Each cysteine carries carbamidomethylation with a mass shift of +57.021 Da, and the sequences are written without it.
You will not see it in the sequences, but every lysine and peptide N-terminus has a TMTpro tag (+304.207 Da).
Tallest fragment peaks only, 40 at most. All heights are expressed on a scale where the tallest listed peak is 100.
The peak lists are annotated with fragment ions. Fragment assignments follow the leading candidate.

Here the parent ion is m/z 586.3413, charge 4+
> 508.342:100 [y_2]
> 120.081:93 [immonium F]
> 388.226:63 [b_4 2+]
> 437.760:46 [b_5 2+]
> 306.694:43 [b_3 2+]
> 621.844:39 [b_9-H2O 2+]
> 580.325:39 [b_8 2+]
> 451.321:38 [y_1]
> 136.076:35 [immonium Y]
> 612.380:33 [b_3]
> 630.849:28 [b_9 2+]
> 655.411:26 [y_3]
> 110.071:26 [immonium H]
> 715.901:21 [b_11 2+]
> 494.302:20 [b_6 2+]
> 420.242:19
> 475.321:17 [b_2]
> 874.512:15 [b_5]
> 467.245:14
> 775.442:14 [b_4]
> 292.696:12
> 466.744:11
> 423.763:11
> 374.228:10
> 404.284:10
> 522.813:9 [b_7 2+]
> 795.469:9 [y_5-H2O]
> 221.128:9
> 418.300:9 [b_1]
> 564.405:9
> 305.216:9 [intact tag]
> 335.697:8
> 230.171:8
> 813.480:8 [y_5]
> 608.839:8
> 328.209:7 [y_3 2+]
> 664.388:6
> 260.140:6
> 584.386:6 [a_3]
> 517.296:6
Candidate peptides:
- IGHYVLGDTLGVGTFGK, 99%
Molecular formula: C96[13C]14H174N22[15N]4O29
Calculated monoisotopic mass: 2341.3291 Da
Bonds covered: 14 of 16
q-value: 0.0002
Source protein: 5'-AMP-activated protein kinase catalytic subunit alpha-2 (PRKAA2, P54646)
Neutral mass: 2341.336 Da
Order taken from the database: L10-G11, G13-T14

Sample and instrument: The sample analysed here came from Homo sapiens. Conditions of this sample: material: cells. Digestion: trypsin. Tandem mass spectra were obtained by HCD.